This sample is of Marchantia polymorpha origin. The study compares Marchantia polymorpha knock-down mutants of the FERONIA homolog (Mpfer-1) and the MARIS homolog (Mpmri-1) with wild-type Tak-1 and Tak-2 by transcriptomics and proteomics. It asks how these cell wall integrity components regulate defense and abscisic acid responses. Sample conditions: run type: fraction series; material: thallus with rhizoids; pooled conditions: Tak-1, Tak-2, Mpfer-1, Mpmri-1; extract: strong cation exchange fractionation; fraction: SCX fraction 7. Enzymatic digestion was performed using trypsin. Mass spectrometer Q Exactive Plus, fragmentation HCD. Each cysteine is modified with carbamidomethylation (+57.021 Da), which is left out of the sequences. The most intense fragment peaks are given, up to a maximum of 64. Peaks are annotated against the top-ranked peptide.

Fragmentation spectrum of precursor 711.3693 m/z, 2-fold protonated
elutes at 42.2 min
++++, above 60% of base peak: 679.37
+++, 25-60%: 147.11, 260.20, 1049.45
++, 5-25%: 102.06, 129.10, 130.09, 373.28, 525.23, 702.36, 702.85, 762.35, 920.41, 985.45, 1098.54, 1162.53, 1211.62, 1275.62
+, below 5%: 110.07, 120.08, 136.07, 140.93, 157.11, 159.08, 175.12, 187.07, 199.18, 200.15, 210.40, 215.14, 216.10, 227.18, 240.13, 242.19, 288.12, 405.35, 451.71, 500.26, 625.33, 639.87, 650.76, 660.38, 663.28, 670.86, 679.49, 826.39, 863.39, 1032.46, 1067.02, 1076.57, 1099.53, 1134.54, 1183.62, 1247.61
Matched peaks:
147.11 → y1
260.20 → y2
373.28 → y3
660.38 → y6
663.28 → b5
762.35 → b6
863.39 → b7
920.41 → b8
1049.45 → b9
525.23 → b9^2
1162.53 → b10
1275.62 → b11
129.10 → y1-H2O
130.09 → y1-NH3
242.19 → y2-H2O
1247.61 → y11-H2O
451.71 → b8-H2O^2
985.45 → b9-CH4SO
1098.54 → b10-CH4SO
1211.62 → b11-CH4SO
1134.54 → a10
679.37 → p-CH4SO^2
702.36 → p-H2O^2
702.85 → p-NH3^2
159.08 → internal-TG
187.07 → internal-GE
199.18 → internal-IL-CO
227.18 → internal-IL
288.12 → internal-TGE
102.06 → Imm-E
ID: RETM(ox)EVTGEILK (99%)
Elemental formula: C59H104N16O22S | Calculated mass: 1420.7232 Da | Mass error: +0.6 ppm | Share of listed intensity explained: 87% | Bond coverage: 7 of 11 | From protein: Uncharacterized protein (AXG93_3472s1210, A0A176WQB0) | Location: 35-46 | Order taken from the database: R1-E5